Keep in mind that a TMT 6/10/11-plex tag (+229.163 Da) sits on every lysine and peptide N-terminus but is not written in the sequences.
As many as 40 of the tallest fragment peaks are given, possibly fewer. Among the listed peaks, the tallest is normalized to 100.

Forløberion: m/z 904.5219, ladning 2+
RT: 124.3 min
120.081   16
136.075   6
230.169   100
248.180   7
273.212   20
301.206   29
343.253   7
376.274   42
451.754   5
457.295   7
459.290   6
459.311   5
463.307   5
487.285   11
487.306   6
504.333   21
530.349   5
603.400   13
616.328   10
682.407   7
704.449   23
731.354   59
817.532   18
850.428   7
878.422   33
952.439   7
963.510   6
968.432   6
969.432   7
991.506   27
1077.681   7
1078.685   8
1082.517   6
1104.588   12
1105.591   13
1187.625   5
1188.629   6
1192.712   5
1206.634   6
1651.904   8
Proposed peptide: AWEDFIITVQK
How sure: 99%
Molecular formula: C80[13C]8H136N16[15N]2O22
Backbone bonds with an ion: 10 of 10
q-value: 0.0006
Protein's organism: Drosophila melanogaster
Neutral mass: 1807.029 Da
Residues whose order the peaks leave open: none
Peak assignments:
- y1+, 376.274
- y2+, 504.333
- y3+, 603.400
- y4+, 704.449
- y5+, 817.532
- y7+, 1077.681
- y8+, 1192.712
- b1+, 301.206
- b2+, 487.285
- b3+, 616.328
- b4+, 731.354
- b5+, 878.422
- b6+, 991.506
- b7+, 1104.588
- y2-NH3+, 487.306
- y6-NH3++, 457.295
- b8-H2O+, 1187.625
- a1+, 273.212
- a2+, 459.290
- a5+, 850.428
- a6+, 963.510
- imm F, 120.081
- whole tag, 230.169
- y7+ isotope, 1078.685
- b7+ isotope, 1105.591
- b8-H2O+ isotope, 1188.629

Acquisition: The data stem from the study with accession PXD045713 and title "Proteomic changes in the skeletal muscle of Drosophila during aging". Taxon: Drosophila melanogaster. Experimental condition: run type: fraction series; strain: w1118; material: thorax (skeletal muscle), male; mixed conditions: age 1 week and 8 weeks; fraction: 3. The protein sample was treated with trypsin for digestion. The fragmentation method was HCD, and the measurements were made on Orbitrap Fusion.